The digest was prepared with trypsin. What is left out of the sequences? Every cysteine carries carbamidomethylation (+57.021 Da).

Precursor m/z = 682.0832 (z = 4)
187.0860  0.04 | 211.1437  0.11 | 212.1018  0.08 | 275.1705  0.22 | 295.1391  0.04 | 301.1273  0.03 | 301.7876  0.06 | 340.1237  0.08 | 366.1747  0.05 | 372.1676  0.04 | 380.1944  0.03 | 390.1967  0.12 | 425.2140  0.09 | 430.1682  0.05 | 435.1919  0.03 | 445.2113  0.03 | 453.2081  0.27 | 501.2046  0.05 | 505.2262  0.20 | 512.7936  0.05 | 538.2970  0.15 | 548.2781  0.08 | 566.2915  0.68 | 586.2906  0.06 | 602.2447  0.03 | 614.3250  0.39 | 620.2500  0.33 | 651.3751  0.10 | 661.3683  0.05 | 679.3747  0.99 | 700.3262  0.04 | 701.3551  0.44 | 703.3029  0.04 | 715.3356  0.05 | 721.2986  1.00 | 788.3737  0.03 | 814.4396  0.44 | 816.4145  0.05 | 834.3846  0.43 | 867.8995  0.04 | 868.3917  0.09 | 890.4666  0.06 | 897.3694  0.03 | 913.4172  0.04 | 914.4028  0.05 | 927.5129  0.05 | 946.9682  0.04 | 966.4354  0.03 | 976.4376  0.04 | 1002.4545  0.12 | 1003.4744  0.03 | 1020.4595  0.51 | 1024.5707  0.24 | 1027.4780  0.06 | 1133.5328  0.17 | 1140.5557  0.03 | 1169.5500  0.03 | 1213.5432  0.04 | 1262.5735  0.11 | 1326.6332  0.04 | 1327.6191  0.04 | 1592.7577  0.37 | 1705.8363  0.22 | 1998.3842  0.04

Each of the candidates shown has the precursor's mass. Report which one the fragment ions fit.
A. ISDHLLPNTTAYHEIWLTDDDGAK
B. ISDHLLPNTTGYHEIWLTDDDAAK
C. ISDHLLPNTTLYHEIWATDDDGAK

ISDHLLPNTTAYHEIWLTDDDGAK, labeled A.

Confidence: 99%
Matched peaks:
y4-NH3++ 187.0860
internal LP 211.1437
internal PN 212.1018
y3 275.1705
internal YH 301.1273
internal SDH 340.1237
internal DHL 366.1747
internal AYH 372.1676
internal HEI 380.1944
y4 390.1967
a4 425.2140
internal YHE 430.1682
b4 453.2081
internal AYHE 501.2046
y5 505.2262
a5 538.2970
b5-H2O 548.2781
b5 566.2915
y6-H2O 602.2447
y6 620.2500
b6-H2O 661.3683
b6 679.3747
y12++ 700.3262
y7 721.2986
b14-NH3++ 788.3737
y8 834.3846
y15++ 867.8995
b8 890.4666
y17-H2O++ 966.4354
y9-H2O 1002.4545
y9 1020.4595
y10 1133.5328
b14 1592.7577
b15 1705.8363
Probable co-eluting peptide: IDPM[Oxidation]LSTSSAPILSPSTGPR [z=3] - b5 586.2906, y6 614.3250, y7 701.3551, y8 814.4396, y10 1024.5707